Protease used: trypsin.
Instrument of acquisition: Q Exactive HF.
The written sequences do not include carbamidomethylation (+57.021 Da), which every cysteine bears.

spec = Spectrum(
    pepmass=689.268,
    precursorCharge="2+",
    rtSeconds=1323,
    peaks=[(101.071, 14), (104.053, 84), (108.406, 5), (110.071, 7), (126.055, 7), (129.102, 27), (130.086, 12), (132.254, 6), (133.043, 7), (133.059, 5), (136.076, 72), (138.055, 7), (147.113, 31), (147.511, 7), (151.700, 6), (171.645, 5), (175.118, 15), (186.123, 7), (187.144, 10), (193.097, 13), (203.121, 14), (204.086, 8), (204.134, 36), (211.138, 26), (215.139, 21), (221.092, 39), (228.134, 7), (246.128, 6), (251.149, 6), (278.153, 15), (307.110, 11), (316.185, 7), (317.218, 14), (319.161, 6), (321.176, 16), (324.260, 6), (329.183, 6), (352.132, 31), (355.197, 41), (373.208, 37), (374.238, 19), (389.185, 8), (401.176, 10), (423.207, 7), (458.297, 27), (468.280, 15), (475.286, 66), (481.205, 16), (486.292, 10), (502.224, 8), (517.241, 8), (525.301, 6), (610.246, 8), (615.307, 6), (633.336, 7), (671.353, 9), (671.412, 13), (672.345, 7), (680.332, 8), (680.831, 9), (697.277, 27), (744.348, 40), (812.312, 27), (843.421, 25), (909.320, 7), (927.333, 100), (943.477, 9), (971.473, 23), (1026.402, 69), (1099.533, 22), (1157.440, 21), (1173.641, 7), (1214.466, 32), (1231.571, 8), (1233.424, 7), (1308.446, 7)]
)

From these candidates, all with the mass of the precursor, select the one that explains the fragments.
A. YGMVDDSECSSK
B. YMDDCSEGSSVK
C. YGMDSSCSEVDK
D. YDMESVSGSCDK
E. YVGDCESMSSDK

A, sequence YGMVDDSECSSK. In terms of matched b and y ions, the counts are 12 for A, 2 for B, 6 for C, 3 for D and 2 for E.

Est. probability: 0.99
Fragment matches: y8 927.33, Imm-M 104.05, Imm-Y 136.08, y9 1026.40, b2 221.09, y11 1214.47, y1 147.11, b3 352.13, y7 812.31, y1-H2O 129.10, y6 697.28, y10 1157.44, y3 321.18, y4 481.21, a2 193.10, y1-NH3 130.09, y5 610.25, Imm-C(cam) 133.04, y8-H2O 909.32